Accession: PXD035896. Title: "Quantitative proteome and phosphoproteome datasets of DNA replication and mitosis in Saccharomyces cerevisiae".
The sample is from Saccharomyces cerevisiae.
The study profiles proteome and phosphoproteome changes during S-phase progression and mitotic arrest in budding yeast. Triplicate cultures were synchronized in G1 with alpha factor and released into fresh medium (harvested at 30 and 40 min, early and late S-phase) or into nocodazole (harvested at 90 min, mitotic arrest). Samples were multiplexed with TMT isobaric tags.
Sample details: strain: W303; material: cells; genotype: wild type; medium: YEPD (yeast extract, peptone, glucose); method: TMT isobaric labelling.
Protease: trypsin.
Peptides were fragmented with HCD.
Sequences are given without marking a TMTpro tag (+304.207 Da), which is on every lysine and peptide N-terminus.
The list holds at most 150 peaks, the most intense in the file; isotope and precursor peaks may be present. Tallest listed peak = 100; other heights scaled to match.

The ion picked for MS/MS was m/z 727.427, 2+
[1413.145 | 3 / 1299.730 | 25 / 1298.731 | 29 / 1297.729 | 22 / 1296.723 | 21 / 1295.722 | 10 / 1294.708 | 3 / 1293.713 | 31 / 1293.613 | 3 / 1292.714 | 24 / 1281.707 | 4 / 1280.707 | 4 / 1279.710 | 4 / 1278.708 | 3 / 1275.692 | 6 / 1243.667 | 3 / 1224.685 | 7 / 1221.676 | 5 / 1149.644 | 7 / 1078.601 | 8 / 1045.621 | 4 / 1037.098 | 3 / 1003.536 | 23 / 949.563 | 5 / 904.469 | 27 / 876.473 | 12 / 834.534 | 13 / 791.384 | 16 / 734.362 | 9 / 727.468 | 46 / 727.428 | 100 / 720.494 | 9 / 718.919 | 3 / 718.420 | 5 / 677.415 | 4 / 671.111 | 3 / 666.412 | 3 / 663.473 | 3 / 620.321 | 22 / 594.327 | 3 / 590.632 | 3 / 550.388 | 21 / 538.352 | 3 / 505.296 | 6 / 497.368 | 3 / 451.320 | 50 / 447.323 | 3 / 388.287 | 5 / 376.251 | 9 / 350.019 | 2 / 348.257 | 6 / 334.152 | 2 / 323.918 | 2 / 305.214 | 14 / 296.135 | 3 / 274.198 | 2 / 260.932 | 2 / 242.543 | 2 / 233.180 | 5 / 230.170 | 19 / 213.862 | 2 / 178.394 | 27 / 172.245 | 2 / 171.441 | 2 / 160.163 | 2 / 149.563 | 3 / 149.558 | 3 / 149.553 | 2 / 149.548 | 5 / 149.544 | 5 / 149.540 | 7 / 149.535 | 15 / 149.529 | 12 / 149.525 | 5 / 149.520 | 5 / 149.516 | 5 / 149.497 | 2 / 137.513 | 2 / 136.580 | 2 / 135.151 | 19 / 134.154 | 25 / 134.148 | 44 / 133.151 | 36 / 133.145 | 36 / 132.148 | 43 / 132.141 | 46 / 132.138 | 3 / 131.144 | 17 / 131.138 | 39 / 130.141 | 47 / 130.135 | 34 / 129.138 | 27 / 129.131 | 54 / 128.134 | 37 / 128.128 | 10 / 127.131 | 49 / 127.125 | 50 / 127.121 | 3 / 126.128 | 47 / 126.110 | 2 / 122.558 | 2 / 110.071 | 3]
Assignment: AEDNGIVK, 0.99
Mods: only the fixed ones | Elemental formula: C51[13C]14H110N12[15N]4O20 | Calculated monoisotopic mass: 1452.8433 Da | Intensity explained: 70% | Backbone bonds with an ion: 7 of 7 | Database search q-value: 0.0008 | Precursor neutral mass: 1452.839 Da | Specificity: one end was not made by the enzyme | Stretches of unproven order: none
Fragment annotation: 126.13: tag reporter, 127.12: tag reporter, 127.13: tag reporter, 127.13: tag reporter, 128.13: tag reporter, 128.13: tag reporter, 129.13: tag reporter, 129.14: tag reporter, 130.14: tag reporter, 130.14: tag reporter, 131.14: tag reporter, 131.14: tag reporter, 132.14: tag reporter, 132.14: tag reporter, 132.15: tag reporter, 133.15: tag reporter, 133.15: tag reporter, 134.15: tag reporter, 134.15: tag reporter, 135.15: tag reporter, 305.21: intact tag, 348.26: a1, 376.25: b1, 451.32: y1, 505.30: b2, 550.39: y2, 620.32: b3, 663.47: y3, 718.42: precursor-H2O(2+), 718.92: precursor-H2O(2+) isotope, 720.49: y4, 727.43: precursor(2+), 734.36: b4, 791.38: b5, 834.53: y5, 876.47: a6, 904.47: b6, 949.56: y6, 1003.54: b7, 1078.60: y7